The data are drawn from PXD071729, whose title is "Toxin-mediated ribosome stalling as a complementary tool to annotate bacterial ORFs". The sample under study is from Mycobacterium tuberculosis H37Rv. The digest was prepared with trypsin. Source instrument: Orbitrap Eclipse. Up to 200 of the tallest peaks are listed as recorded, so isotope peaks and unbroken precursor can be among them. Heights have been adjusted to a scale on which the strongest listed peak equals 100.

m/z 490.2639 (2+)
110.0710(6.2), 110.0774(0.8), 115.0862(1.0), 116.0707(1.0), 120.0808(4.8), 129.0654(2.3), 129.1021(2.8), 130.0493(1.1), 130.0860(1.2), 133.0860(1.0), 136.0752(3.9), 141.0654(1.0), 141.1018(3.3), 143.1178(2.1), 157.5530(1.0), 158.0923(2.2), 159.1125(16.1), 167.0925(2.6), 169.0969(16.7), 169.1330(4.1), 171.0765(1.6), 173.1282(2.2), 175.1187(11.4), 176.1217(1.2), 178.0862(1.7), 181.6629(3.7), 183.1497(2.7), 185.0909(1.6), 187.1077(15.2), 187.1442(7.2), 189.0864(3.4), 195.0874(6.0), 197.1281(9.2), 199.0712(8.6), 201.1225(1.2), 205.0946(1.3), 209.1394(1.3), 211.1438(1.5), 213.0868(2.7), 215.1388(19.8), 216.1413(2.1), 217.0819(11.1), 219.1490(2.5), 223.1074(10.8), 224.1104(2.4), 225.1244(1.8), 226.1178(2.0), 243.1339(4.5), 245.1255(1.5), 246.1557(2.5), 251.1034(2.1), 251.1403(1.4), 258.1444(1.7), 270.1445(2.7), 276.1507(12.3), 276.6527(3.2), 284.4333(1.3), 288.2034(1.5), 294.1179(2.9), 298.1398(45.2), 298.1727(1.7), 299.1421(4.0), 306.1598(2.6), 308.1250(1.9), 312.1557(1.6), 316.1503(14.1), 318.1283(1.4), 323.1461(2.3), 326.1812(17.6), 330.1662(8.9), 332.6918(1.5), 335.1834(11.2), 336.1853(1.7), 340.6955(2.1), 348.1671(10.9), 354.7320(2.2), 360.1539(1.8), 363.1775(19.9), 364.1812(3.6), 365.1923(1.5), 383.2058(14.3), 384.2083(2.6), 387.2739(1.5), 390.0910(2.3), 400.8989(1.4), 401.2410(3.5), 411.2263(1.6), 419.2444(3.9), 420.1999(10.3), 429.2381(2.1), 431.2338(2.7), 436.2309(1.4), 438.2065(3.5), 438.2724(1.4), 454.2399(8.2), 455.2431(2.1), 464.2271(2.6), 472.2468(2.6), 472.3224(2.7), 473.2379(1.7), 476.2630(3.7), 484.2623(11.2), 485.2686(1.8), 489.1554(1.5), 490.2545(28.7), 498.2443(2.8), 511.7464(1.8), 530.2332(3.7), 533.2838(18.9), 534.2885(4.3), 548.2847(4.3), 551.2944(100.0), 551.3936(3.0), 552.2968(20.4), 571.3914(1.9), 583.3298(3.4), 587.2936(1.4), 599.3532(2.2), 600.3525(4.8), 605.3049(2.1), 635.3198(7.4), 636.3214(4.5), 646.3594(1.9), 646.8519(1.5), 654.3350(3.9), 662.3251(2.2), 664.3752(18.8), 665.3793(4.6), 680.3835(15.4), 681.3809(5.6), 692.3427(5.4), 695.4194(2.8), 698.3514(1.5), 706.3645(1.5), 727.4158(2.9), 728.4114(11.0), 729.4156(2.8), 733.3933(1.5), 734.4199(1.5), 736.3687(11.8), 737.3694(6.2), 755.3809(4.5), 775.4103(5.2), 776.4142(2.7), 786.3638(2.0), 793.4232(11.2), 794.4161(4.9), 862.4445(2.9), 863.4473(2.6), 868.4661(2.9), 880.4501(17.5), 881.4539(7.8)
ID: VSELPAGHGL
Estimated probability: 99%
PTMs: none
Elemental formula: C43H70N12O14
Theoretical neutral mass: 978.5134 Da
Matched intensity: 57%
Bonds covered: 7 of 9
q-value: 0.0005
Precursor neutral mass: 978.513 Da
Residues whose order the peaks leave open: H8-L10
What each peak is: {"551.2944": "y6", "298.1398": "b3-H2O", "552.2968": "y6+i", "363.1775": "internal-PAGH", "215.1388": "internal-EL-CO", "664.3752": "y7", "326.1812": "y3", "880.4501": "y9", "169.0969": "b2-H2O", "159.1125": "a2", "187.1077": "b2", "383.2058": "y4", "316.1503": "b3", "276.1507": "y6^2", "793.4232": "y8", "217.0819": "internal-SE", "420.1999": "internal-PAGHG", "330.1662": "internal-SEL", "199.0712": "internal-SE-H2O", "454.2399": "y5", "881.4539": "y9+i", "110.0710": "Imm-H", "195.0874": "internal-GH", "775.4103": "y8-H2O", "665.3793": "y7+i", "243.1339": "internal-EL", "299.1421": "b3-H2O+i", "654.3350": "b7", "364.1812": "internal-PAGH+i", "401.2410": "a4", "189.0864": "internal-SE-CO", "276.6527": "y6^2+i", "862.4445": "y9-H2O", "183.1497": "internal-LP-CO", "776.4142": "y8-H2O+i", "384.2083": "y4+i", "863.4473": "y9-H2O+i", "167.0925": "internal-GH-CO", "323.1461": "internal-AGHG", "129.0654": "internal-AG", "429.2381": "b4", "216.1413": "internal-EL-CO+i", "455.2431": "y5+i", "226.1178": "internal-PAG", "225.1244": "internal-EL-H2O", "312.1557": "internal-SEL-H2O", "411.2263": "b4-H2O", "332.6918": "y7^2", "365.1923": "y4-H2O", "211.1438": "internal-LP"}